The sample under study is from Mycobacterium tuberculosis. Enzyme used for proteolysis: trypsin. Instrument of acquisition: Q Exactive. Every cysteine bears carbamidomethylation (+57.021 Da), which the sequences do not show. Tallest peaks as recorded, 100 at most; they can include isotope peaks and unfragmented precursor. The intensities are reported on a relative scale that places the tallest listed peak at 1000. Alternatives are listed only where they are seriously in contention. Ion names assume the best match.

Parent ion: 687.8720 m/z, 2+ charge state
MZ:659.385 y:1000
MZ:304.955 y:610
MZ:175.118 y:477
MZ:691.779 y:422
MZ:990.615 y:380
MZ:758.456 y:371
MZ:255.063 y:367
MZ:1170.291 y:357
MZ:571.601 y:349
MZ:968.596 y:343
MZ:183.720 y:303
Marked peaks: {"175.12": "y1+ +R", "659.39": "y7+", "758.46": "y8+ +V", "968.60": "y10+ +PL"}
Assignment: ADYGPLVTGAALAR
P(correct): 0.90
Could also be: none
Modified residues: none | Calculated mass: 1373.7303 Da | Precursor mass error: -0.6 ppm | Explained intensity: 44% | Bonds covered: 4 of 13 | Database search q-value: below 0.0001 | Precursor neutral mass: 1373.729 Da | Order not shown by the fragments: A1-G4, P5-L6, T8-A13